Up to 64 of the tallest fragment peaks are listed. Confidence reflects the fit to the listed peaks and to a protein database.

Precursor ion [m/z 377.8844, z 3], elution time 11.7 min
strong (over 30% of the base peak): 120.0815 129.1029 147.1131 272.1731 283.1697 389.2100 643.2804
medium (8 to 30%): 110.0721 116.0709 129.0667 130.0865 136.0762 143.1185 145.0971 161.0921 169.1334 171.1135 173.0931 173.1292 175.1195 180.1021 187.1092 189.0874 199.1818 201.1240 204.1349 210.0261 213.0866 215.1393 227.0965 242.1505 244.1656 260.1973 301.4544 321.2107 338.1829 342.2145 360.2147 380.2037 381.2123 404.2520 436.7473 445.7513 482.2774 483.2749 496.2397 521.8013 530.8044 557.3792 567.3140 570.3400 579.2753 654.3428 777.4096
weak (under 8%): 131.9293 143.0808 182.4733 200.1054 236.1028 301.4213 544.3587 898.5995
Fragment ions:
ion	m/z
y1	175.1195
y2	272.1731
y4²⁺	283.1697
y6	777.4096
y6²⁺	389.2100
y7²⁺	445.7513
y9²⁺	530.8044
b2	129.0667
b3	242.1505
b6	567.3140
y6-H2O²⁺	380.2037
y7-H2O²⁺	436.7473
y9-H2O²⁺	521.8013
Imm-H	110.0721
Match: AGLLPDHRPR (almost certain)
Molecular formula: C49H82N18O13
Theoretical neutral mass: 1130.6309 Da
Precursor error: +0.4 ppm
Explained intensity: 35%
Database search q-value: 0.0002
Protein match: Large ribosomal subunit protein mL66 (mrps18a, Q5TYW5)
Organism: Danio rerio
Order taken from the database: P5-D6, H7-R8

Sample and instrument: Sample source (organism): Danio rerio. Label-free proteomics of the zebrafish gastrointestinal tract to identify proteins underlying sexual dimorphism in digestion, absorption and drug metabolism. The sample: material: gastrointestinal tract. Peptides were generated by digestion with trypsin. Instrument: Q Exactive HF (fragmentation by HCD).